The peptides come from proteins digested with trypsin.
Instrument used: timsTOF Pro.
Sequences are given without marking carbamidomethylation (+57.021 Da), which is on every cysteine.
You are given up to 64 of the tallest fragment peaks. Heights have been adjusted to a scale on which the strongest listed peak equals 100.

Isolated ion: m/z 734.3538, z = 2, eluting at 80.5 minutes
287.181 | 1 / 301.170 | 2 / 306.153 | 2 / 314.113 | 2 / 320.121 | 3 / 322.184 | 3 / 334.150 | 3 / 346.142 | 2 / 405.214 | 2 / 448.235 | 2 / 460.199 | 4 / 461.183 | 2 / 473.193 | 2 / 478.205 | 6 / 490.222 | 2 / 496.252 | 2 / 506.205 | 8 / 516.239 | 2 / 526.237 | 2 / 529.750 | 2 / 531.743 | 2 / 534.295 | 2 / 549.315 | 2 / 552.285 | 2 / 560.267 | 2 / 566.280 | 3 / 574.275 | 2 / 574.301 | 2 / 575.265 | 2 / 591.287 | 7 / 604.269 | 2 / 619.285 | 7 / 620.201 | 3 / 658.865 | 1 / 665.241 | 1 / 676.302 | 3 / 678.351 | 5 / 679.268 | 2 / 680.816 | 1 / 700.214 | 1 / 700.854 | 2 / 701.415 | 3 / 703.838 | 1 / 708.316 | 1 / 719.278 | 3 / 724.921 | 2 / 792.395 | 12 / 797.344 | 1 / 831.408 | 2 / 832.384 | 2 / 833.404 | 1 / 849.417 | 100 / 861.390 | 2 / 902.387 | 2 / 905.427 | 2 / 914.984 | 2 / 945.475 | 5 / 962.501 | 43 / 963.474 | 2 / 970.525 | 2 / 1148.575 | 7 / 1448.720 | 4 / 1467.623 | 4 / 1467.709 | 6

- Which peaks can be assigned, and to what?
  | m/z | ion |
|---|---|
| 320.121 | b(3) |
| 322.184 | y(2) |
| 478.205 | a(4) |
| 506.205 | b(4) |
| 549.315 | y(4) |
| 566.280 | y(9)-17^2 |
| 591.287 | a(5) |
| 619.285 | b(5) |
| 676.302 | b(6) |
| 678.351 | y(5) |
| 792.395 | y(6) |
| 831.408 | y(7)-18 |
| 832.384 | y(7)-17 |
| 849.417 | y(7) |
| 945.475 | y(8)-17 |
| 962.501 | y(8) |
| 1148.575 | y(9) |

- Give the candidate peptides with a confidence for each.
  GDFWLGNENIFR, probability 99%

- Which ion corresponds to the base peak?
  m/z 849.417 is assigned as y(7), that is, the last 7 residues (GNENIFR), charge 1+.

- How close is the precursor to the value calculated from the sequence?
  Referenced to the computed m/z of 734.3544, the error is -0.8 ppm.